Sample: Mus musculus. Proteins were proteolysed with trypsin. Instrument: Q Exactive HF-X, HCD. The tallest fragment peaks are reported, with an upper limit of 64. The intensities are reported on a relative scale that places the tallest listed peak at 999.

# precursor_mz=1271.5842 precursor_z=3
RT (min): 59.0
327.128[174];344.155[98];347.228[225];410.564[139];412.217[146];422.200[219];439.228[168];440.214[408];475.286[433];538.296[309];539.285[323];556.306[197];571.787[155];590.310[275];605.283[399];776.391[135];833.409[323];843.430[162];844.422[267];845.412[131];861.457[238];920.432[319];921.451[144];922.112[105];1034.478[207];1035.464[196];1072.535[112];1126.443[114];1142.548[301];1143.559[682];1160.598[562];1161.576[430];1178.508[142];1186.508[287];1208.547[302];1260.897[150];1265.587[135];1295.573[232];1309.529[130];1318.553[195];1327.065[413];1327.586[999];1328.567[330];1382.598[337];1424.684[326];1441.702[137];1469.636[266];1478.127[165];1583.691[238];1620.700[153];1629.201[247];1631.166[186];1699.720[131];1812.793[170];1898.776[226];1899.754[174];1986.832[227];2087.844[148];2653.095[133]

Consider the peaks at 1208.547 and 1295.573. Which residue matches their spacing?
They sit 87.026 apart, and that matches serine (S) (residue mass 87.032).

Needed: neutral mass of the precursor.
(m/z − 1.00728) × 3 = 3811.731 Da.

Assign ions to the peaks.
347.228 y3+; 475.286 y4+; 590.310 y5+; 776.391 y6+; 833.409 y7+; 920.432 y8+; 1034.478 y9+; 1208.547 y11+; 1295.573 y12+; 1382.598 y13+; 1469.636 y14+; 1583.691 y15+; 1898.776 y18+; 1186.508 y23++; 2653.095 y26+; 1327.065 y26++; 1629.201 y32++; 344.155 b3+; 556.306 b5+; 861.457 b8+; 1160.598 b11+; 1441.702 b14+; 1318.553 y26-NH3++; 1620.700 y32-NH3++; 327.128 b3-NH3+; 439.228 b4-H2O+; 440.214 b4-NH3+; 538.296 b5-H2O+; 539.285 b5-NH3+; 843.430 b8-H2O+; 844.422 b8-NH3+; 1072.535 b10-NH3+; 1142.548 b11-H2O+; 1143.559 b11-NH3+; 571.787 b11-H2O++; 1424.684 b14-NH3+; 1265.587 p-H2O+++; 605.283 internal-PAHPMA

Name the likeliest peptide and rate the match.
QQSLVPAHPMAPPSPSTTSSNNNSSSSSNSGWDQLSK
P(correct): 99%
Could also be: none found

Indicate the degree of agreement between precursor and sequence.
Calculated m/z 1271.5854 implies an error of -0.9 ppm.

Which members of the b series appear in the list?
b3, b5, b8, b11 and b14.

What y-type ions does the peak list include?
y3, y4, y5, y6, y7, y8, y9, y11, y12, y13, y14, y15, y18, y23, y26 and y32.